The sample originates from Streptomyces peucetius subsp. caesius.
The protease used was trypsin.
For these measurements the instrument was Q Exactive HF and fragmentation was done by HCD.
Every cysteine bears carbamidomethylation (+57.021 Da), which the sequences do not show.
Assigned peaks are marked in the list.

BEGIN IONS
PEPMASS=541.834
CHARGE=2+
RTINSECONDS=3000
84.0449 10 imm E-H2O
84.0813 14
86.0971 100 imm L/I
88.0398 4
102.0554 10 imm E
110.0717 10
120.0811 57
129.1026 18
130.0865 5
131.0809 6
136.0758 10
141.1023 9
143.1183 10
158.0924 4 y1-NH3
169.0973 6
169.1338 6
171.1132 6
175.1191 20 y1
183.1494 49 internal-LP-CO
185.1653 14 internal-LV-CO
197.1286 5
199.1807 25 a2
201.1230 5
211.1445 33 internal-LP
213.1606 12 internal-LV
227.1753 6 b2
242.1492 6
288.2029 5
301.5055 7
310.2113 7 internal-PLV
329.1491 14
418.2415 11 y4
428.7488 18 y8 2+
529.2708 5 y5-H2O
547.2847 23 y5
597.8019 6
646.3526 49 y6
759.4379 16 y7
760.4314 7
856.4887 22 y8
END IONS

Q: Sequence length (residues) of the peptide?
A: It contains 10 residues.

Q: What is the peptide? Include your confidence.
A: LLPLVESVGR 0.99

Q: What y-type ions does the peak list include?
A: y1, y4, y5, y6, y7 and y8.

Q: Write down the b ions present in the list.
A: b2.